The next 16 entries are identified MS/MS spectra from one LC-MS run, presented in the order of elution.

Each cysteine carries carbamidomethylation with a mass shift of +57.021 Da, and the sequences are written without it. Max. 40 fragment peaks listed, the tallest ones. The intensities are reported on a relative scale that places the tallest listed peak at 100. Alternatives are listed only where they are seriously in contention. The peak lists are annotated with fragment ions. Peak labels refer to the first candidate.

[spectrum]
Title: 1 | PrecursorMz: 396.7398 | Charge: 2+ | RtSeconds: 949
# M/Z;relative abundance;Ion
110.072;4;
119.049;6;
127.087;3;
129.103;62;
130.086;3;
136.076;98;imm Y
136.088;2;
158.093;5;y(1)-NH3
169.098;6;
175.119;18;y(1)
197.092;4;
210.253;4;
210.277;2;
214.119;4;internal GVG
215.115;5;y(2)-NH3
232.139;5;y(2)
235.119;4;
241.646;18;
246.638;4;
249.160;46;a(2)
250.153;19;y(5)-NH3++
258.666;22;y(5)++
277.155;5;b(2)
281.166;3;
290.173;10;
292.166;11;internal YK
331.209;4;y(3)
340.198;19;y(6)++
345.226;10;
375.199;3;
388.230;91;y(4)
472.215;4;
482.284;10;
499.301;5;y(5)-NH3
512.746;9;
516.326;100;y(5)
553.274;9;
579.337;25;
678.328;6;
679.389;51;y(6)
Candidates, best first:
1. IYKGVGR	secure
Elemental formula: C36H61N11O9
Calculated monoisotopic mass: 791.4654 Da
Cleavages seen: 6 of 6

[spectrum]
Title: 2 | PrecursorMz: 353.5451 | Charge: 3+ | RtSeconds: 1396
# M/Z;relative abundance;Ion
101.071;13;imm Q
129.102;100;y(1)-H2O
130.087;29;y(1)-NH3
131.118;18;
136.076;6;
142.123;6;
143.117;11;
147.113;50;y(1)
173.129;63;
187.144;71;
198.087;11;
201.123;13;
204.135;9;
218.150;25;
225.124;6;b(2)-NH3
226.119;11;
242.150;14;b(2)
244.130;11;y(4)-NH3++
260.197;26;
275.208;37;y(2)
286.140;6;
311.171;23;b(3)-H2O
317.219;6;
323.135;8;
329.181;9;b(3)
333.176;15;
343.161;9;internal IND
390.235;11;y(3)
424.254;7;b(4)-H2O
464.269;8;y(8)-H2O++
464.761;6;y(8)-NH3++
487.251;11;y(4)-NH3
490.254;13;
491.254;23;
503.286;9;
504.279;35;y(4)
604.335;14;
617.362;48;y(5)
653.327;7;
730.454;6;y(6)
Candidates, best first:
1. IQSIINDKK	secure
Elemental formula: C46H83N13O15
Calculated monoisotopic mass: 1057.6132 Da
Cleavages seen: 7 of 8

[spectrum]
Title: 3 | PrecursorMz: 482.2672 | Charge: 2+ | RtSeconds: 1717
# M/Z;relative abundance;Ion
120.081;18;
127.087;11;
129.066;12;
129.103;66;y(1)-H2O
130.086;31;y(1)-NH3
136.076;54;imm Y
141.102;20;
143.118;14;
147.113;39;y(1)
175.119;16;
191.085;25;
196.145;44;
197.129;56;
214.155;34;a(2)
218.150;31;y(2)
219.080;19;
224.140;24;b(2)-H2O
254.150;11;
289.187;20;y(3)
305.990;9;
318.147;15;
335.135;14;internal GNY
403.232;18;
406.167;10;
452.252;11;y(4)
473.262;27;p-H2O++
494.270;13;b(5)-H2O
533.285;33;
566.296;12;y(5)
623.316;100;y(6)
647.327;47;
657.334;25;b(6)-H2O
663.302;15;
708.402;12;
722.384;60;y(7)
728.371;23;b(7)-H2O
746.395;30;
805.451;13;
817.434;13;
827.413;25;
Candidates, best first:
1. QLVGNYAAK	secure
Elemental formula: C43H70N12O13
Calculated monoisotopic mass: 962.5185 Da
Cleavages seen: 7 of 8

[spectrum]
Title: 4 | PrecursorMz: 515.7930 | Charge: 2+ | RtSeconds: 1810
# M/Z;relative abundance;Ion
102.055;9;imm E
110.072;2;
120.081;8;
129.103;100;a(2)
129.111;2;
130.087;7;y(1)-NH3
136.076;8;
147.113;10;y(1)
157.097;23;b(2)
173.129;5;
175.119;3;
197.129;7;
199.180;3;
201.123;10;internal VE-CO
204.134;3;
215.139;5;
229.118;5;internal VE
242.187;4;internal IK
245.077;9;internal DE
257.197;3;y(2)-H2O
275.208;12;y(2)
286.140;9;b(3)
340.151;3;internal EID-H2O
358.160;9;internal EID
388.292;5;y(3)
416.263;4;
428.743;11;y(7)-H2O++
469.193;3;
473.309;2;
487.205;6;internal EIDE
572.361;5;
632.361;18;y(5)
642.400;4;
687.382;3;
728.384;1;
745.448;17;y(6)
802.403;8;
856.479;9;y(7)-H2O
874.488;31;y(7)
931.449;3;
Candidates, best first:
1. GVEIDEIKK	secure
Elemental formula: C45H79N11O16
Calculated monoisotopic mass: 1029.5706 Da
Cleavages seen: 6 of 8

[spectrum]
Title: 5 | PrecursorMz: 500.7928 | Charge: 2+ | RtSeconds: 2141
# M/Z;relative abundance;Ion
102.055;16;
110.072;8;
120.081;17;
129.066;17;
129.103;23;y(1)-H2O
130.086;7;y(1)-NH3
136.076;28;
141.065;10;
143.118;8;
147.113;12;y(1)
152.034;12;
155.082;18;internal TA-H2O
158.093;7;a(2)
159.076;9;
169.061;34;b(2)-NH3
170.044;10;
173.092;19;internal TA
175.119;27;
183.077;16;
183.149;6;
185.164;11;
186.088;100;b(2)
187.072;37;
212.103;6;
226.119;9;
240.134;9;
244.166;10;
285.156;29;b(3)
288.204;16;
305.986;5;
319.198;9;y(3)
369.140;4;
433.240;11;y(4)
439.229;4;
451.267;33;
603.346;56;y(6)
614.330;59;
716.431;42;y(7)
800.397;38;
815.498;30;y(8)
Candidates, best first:
1. GQVIGINTAK	secure
Elemental formula: C43H77N13O14
Calculated monoisotopic mass: 999.5713 Da
Cleavages seen: 6 of 9

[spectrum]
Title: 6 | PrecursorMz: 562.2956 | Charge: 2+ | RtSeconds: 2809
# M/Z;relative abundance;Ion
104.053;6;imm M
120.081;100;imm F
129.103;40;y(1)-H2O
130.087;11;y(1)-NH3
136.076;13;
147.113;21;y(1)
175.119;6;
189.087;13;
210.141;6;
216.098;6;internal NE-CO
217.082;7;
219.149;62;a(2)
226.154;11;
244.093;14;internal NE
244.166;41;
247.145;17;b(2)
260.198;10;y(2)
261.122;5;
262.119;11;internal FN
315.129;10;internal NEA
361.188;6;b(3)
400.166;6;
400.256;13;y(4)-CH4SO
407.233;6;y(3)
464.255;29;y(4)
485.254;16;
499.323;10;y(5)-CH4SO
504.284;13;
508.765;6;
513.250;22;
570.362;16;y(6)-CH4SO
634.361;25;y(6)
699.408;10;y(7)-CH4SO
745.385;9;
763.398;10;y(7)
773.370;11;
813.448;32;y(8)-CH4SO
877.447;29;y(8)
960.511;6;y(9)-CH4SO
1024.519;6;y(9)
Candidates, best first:
1. VFNEAVGM(ox)LK	secure
Elemental formula: C50H82N12O15S
Calculated monoisotopic mass: 1122.5743 Da
Cleavages seen: 8 of 9

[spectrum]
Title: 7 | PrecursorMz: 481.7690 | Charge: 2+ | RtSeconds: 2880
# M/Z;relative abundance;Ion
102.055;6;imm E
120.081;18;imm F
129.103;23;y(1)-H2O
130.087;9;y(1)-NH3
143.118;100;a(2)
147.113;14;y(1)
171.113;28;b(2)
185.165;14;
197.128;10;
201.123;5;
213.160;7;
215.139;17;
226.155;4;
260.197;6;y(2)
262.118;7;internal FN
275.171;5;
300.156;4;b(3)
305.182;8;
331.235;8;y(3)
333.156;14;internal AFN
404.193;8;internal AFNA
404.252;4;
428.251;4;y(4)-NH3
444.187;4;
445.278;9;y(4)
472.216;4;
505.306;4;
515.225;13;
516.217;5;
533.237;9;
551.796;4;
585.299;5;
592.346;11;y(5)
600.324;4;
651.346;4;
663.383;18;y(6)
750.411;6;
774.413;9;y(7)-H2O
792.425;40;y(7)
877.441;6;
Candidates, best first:
1. AVEAFNALK	secure
Elemental formula: C44H71N11O13
Calculated monoisotopic mass: 961.5233 Da
Cleavages seen: 7 of 8

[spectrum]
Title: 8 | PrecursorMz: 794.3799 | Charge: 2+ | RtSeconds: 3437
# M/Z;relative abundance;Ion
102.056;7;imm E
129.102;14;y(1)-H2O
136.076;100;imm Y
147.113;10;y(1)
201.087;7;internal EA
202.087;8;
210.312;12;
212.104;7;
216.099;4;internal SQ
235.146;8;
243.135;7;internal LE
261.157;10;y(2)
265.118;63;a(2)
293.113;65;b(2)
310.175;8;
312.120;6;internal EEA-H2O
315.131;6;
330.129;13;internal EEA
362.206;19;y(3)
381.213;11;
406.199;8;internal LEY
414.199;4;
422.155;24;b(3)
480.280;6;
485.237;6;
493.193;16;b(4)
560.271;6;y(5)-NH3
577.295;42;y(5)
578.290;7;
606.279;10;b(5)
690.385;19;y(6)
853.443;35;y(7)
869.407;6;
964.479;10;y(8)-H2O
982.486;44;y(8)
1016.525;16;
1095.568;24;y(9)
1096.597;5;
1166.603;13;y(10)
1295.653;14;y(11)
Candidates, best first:
1. YEEALEYISQTNK	secure
Elemental formula: C70H106N16O26
Calculated monoisotopic mass: 1586.7464 Da
Cleavages seen: 10 of 12

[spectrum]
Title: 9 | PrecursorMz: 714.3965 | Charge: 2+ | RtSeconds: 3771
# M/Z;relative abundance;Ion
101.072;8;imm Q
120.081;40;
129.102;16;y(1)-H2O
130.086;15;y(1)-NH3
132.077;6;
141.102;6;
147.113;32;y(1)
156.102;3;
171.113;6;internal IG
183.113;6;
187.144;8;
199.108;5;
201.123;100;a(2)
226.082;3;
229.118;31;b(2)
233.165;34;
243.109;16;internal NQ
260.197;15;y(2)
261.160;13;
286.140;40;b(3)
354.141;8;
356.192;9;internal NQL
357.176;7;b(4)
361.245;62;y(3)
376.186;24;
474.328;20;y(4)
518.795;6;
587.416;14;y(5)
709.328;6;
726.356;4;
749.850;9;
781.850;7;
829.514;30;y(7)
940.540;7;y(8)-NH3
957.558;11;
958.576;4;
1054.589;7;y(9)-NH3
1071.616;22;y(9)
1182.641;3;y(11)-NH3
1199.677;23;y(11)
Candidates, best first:
1. DIGANQNQLITLK	secure
Elemental formula: C61H106N18O21
Calculated monoisotopic mass: 1426.7780 Da
Cleavages seen: 9 of 12

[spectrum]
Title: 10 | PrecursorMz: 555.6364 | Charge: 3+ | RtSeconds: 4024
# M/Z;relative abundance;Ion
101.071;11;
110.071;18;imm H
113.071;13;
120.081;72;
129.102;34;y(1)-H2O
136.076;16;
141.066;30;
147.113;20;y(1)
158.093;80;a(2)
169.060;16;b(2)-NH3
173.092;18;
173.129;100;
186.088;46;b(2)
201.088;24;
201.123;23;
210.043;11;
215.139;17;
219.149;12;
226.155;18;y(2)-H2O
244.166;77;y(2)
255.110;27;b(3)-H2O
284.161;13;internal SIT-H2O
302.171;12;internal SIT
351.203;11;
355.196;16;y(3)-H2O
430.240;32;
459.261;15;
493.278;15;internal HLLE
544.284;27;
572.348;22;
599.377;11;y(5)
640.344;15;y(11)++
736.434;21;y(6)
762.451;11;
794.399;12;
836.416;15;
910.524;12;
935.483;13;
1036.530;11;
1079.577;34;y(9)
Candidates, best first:
1. NASITVDEVHLLEPK	probable
Elemental formula: C73H121N19O25
Calculated monoisotopic mass: 1663.8781 Da
Cleavages seen: 7 of 14

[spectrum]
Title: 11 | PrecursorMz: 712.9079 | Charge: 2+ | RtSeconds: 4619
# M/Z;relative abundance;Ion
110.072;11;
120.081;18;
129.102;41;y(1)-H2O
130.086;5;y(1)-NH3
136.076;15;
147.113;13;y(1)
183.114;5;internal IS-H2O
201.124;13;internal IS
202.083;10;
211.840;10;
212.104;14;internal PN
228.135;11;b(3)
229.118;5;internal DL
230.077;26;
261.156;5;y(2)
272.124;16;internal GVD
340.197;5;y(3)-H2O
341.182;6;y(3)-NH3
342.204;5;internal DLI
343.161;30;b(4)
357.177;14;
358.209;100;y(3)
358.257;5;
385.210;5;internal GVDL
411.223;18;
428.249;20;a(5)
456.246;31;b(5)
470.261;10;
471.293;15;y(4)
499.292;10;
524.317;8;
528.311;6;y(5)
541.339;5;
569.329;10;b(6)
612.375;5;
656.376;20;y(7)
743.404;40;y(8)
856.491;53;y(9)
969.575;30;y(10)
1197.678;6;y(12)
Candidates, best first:
1. AGVDLIISGAGLPNK	secure
Elemental formula: C63H109N17O20
Calculated monoisotopic mass: 1423.8035 Da
Cleavages seen: 11 of 14

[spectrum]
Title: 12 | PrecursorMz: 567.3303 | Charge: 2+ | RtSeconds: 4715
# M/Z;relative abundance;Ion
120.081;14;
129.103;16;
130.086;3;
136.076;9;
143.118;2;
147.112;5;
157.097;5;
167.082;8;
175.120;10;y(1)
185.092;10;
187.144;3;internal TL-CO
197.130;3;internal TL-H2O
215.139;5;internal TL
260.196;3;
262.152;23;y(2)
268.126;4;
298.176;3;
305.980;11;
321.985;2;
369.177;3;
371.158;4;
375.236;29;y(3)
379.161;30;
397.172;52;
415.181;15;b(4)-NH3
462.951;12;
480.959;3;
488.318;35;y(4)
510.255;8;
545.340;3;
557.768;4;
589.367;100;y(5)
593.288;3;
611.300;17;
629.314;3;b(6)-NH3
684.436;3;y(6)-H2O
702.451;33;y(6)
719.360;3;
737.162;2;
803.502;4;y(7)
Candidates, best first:
1. QTTTLTLLSR	probable
Elemental formula: C48H88N14O17
Calculated monoisotopic mass: 1132.6452 Da
Cleavages seen: 7 of 9

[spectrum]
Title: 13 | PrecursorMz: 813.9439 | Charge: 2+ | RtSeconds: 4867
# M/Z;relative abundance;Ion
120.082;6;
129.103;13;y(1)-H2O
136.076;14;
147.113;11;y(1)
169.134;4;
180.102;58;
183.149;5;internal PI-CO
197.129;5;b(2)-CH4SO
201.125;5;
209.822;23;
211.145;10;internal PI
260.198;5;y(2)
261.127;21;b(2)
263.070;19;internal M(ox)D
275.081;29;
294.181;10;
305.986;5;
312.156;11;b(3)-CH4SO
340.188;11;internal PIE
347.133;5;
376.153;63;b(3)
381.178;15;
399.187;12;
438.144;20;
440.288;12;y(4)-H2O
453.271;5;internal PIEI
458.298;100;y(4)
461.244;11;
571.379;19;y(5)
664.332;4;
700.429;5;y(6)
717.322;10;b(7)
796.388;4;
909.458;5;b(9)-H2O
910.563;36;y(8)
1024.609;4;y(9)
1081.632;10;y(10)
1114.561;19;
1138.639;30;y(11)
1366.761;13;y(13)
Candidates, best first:
1. IM(ox)DLGGNPIEIPTIK	secure
Elemental formula: C72H123N17O23S
Calculated monoisotopic mass: 1625.8698 Da
Cleavages seen: 11 of 14

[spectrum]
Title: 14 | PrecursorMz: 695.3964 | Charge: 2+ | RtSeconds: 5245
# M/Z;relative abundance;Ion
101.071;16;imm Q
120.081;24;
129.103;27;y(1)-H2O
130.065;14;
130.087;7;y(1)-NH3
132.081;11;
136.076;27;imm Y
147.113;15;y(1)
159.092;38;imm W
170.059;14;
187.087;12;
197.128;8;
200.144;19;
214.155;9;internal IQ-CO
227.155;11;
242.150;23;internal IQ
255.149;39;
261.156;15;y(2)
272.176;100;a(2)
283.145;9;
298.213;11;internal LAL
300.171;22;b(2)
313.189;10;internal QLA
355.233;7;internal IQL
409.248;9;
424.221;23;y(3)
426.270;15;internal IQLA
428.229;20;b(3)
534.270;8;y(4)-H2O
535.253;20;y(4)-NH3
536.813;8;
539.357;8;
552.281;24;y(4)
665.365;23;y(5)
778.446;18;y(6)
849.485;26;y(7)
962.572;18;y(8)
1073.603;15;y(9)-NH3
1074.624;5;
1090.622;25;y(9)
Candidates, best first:
1. WIQLALIQYNK	secure
Elemental formula: C67H104N16O16
Calculated monoisotopic mass: 1388.7816 Da
Cleavages seen: 9 of 10

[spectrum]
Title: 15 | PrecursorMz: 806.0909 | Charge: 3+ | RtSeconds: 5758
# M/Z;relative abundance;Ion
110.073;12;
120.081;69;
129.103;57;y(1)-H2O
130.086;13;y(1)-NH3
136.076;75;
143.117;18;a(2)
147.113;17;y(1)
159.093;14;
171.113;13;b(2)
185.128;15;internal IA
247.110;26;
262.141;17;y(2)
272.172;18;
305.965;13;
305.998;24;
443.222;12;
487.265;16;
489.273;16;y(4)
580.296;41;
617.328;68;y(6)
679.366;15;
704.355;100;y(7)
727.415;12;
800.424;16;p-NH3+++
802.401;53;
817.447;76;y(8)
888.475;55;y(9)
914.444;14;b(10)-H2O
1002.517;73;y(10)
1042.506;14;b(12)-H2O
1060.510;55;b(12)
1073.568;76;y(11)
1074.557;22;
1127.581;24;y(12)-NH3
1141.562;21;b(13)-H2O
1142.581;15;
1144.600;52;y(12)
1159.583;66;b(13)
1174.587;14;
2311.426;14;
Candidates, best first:
1. GLGSSASCIVAGVIAANALSGANLDK	secure
Elemental formula: C101H174N30O36S
Calculated monoisotopic mass: 2415.2428 Da
Cleavages seen: 13 of 25

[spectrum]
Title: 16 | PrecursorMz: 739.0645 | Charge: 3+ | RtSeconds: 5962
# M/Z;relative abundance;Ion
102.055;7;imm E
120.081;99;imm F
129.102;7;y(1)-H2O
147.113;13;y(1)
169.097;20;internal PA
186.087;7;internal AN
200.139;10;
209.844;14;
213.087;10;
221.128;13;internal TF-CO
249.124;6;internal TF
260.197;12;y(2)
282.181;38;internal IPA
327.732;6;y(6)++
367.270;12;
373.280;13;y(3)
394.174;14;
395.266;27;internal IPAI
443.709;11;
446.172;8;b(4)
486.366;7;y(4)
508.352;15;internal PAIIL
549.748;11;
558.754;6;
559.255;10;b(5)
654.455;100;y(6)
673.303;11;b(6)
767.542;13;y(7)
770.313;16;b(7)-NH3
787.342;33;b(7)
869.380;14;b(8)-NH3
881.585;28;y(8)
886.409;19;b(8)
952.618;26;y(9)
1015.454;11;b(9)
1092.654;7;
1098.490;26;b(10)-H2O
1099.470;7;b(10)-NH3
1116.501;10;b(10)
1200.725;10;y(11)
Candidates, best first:
1. SPTCLNNVETFANIPAIILK	probable
Elemental formula: C99H163N25O30S
Calculated monoisotopic mass: 2214.1718 Da
Cleavages seen: 15 of 19

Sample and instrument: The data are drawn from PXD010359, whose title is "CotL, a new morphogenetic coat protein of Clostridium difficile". The sample derives from Clostridioides difficile 630. Sample details: strain: 630; material: spores; extract: total spore proteins, urea 8 M. The protease used was trypsin. The mass spectrometer used was Q Exactive HF, with HCD as the fragmentation method.